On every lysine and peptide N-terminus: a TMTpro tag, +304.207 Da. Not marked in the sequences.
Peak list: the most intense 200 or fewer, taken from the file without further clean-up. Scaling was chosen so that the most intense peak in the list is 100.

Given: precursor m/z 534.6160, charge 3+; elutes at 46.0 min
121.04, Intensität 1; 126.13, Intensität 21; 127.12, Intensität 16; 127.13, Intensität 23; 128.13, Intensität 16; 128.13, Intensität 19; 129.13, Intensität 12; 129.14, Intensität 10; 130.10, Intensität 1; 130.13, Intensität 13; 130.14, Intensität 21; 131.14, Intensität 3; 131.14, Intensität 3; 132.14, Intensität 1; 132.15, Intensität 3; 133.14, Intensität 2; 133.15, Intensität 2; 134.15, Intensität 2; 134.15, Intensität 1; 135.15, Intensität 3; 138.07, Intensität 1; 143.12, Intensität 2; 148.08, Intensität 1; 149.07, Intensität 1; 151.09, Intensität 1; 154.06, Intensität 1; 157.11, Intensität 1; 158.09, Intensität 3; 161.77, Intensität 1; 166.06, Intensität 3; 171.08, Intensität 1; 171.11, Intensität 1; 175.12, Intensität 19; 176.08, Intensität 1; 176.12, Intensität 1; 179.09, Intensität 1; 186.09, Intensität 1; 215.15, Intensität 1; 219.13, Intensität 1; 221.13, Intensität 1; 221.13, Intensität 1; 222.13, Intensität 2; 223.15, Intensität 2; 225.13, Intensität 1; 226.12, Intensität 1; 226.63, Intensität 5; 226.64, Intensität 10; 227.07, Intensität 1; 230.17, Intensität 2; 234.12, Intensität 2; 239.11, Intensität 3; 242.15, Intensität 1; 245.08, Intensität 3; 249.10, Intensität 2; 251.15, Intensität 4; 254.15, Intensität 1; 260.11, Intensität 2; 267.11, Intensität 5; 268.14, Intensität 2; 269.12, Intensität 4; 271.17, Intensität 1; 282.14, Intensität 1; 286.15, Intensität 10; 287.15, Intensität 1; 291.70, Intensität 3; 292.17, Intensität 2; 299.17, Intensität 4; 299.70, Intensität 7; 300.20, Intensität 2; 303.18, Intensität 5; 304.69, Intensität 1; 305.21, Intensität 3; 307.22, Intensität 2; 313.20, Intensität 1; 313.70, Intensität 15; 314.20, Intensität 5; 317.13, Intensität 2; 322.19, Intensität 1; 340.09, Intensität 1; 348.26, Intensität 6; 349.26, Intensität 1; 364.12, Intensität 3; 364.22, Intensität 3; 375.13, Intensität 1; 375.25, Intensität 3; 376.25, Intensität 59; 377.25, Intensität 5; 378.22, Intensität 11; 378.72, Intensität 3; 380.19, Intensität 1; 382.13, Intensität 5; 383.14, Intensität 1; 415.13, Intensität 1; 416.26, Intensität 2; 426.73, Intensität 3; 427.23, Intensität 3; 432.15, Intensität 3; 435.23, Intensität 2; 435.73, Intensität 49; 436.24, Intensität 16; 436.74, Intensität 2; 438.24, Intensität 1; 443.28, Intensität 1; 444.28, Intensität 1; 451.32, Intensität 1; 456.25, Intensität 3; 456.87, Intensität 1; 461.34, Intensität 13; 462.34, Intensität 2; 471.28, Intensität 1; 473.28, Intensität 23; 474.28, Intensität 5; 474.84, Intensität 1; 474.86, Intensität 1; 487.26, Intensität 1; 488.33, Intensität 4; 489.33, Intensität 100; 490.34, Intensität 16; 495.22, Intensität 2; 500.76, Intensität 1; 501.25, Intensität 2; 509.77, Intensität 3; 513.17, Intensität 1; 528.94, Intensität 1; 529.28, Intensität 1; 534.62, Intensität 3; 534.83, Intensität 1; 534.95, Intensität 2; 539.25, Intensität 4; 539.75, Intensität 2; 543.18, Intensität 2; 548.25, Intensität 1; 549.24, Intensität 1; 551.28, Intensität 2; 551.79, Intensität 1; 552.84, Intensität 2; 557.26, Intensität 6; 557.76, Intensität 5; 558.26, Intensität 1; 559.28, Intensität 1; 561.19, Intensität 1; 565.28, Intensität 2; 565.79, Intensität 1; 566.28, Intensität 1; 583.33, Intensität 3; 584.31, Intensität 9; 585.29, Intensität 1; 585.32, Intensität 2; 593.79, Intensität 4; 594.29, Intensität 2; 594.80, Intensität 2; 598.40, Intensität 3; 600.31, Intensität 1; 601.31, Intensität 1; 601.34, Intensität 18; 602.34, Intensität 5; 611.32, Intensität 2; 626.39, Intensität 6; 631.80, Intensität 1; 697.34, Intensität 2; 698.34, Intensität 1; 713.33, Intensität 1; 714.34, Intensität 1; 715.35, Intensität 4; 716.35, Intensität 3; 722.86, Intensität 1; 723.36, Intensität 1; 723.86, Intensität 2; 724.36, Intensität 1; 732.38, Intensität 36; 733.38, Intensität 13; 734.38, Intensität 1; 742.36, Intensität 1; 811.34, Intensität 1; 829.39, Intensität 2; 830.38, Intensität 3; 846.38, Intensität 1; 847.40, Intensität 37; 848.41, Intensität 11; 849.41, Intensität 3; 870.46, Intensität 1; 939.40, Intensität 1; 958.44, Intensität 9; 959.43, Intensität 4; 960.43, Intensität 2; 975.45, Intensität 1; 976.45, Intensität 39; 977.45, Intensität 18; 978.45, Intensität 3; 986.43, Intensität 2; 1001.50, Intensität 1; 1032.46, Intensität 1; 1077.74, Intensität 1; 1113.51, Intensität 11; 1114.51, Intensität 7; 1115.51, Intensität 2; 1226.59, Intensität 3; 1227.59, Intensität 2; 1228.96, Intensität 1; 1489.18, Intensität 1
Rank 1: ALHEDMQGLQR
Certainty: 99%
Other contenders: -
Mods: only the fixed ones; Elemental formula: C61[13C]7H113N19[15N]2O21S; Calculated mass: 1600.8316 Da; Intensity explained: 87%; Bonds covered: 10 of 10; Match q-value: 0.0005; Protein: Smoothelin-like protein 2 (Smtnl2, Q8CI12); Residues: 30-40; Precursor neutral mass: 1600.826 Da; Residues whose order the peaks leave open: none
Annotation: 489.33 -> b(2); 376.25 -> b(1); 435.73 -> b(5)++; 976.45 -> y(8); 847.40 -> y(7); 732.38 -> y(6); 127.13 -> reporter ion; 473.28 -> y(4); 130.14 -> reporter ion; 126.13 -> reporter ion; 175.12 -> y(1); 128.13 -> reporter ion; 601.34 -> y(5); 977.45 -> y(8) isotope; 490.34 -> b(2) isotope; 127.12 -> reporter ion; 128.13 -> reporter ion; 436.24 -> b(5)++ isotope; 313.70 -> b(3)++; 733.38 -> y(6) isotope; 461.34 -> a(2); 130.13 -> reporter ion; 129.13 -> reporter ion; 378.22 -> b(4)++; 848.41 -> y(7) isotope; 1113.51 -> y(9); 286.15 -> y(2)-NH3; 129.14 -> reporter ion; 584.31 -> y(5)-NH3; 958.44 -> y(8)-H2O; 1114.51 -> y(9) isotope; 348.26 -> a(1); 626.39 -> b(3); 557.26 -> y(9)++; 314.20 -> b(3)++ isotope; 557.76 -> y(9)++ isotope; 602.34 -> y(5) isotope; 377.25 -> b(1) isotope; 267.11 -> int HE; 382.13 -> int HED; 303.18 -> y(2); 474.28 -> y(4) isotope; 959.43 -> y(8)-H2O isotope; 715.35 -> y(6)-NH3; 593.79 -> b(8)++; 299.17 -> int QGL; 251.15 -> int LH; 378.72 -> b(4)++ isotope; 1226.59 -> y(10); 364.12 -> int HED-H2O; 830.38 -> y(7)-NH3; 598.40 -> a(3); 132.15 -> reporter ion; 131.14 -> reporter ion; 245.08 -> int ED; 456.25 -> y(4)-NH3; 978.45 -> y(8) 2nd isotope; 239.11 -> int HE-CO; 849.41 -> y(7) 2nd isotope; 158.09 -> y(1)-NH3; 426.73 -> b(5)-H2O++; 716.35 -> y(6)-NH3 isotope; 534.62 -> precursor+++; 305.21 -> tag ion; 131.14 -> reporter ion; 432.15 -> int DMQG; 135.15 -> reporter ion; 427.23 -> int QGLQ; 501.25 -> b(6)++; 594.29 -> b(8)++ isotope; 223.15 -> int LH-CO; 133.15 -> reporter ion; 260.11 -> int MQ; 416.26 -> y(3); 462.34 -> a(2) isotope; 960.43 -> y(8)-H2O 2nd isotope; 143.12 -> int GL-CO; 829.39 -> y(7)-H2O; 436.74 -> b(5)++ 2nd isotope; 133.14 -> reporter ion; 585.32 -> y(5)-NH3 isotope; 565.28 -> b(7)++; 317.13 -> int MQG; 495.22 -> int LHED; 1115.51 -> y(9) 2nd isotope; 534.95 -> precursor+++ isotope; 134.15 -> reporter ion; 249.10 -> int HE-H2O; 1227.59 -> y(10) isotope; 594.80 -> b(8)++ 2nd isotope; 171.11 -> int GL; 186.09 -> int QG; 132.14 -> reporter ion; 870.46 -> b(5); 176.12 -> y(1) isotope; 227.07 -> int ED-H2O; 157.11 -> y(1)-H2O; 242.15 -> int LQ; 1001.50 -> b(6); 375.13 -> int DMQ; 287.15 -> y(2)-NH3 isotope; 349.26 -> a(1) isotope; 565.79 -> b(7)++ isotope; 513.17 -> int HEDM; 134.15 -> reporter ion; 585.29 -> b(8)-NH3++; 548.25 -> y(9)-H2O++; 380.19 -> int LHE; 734.38 -> y(6) 2nd isotope; 383.14 -> int HED isotope; 528.94 -> precursor-NH3+++; 304.69 -> b(3)-H2O++; 529.28 -> precursor-NH3+++ isotope; 558.26 -> y(9)++ 2nd isotope; 566.28 -> b(7)++ 2nd isotope

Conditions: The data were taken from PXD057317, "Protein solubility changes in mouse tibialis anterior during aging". organism=Mus musculus. The study examines age-related changes in protein solubility (the insoluble proteome) in mouse tibialis anterior muscle. Soluble and insoluble tissue fractions from mice of different ages were labelled with 18-plex TMT, pooled, and fractionated before LC-MS/MS. The sample: material: tibialis anterior muscle; fraction: 54. Digested with trypsin. Recorded with HCD fragmentation (instrument: Orbitrap Exploris 480).